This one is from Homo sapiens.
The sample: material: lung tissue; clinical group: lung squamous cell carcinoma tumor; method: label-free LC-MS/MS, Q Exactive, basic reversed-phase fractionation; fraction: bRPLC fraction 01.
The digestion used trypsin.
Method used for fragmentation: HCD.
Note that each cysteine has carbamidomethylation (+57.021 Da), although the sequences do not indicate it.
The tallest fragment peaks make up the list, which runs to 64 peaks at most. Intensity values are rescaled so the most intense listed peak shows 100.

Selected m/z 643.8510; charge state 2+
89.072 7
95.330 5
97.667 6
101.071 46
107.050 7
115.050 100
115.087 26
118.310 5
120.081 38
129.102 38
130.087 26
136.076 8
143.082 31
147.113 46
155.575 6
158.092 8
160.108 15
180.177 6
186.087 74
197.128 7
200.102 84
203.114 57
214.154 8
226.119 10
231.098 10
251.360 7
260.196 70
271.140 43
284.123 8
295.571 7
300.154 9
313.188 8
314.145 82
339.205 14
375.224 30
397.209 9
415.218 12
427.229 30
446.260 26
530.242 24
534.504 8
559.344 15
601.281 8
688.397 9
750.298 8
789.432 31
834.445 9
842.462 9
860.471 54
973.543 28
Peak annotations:
Imm-Q 101.071
b1 115.050
y1-H2O 129.102
y1-NH3 130.087
y1 147.113
a2 158.092
b2 186.087
int. AQ 200.102
int. TE 231.098
y2 260.196
int. IAD 300.154
int. AQL 313.188
b3 314.145
y3 375.224
int. LATE 415.218
b4 427.229
y4 446.260
y5 559.344
y7 789.432
y8-H2O 842.462
y8 860.471
Match: [Carbamyl]-AAQLATEIADIK
Assignment confidence: almost certain, 99%
Also possible: -
Mods: carbamylation on the N-terminus | Molecular formula: C55H95N15O20 | Theoretical neutral mass: 1285.6878 Da | Bond coverage: 10 of 11 | Protein match: Early endosome antigen 1 (EEA1, Q15075) | Position in protein: 165-176 | Protein's organism: Homo sapiens | Observed mass: 1285.687 Da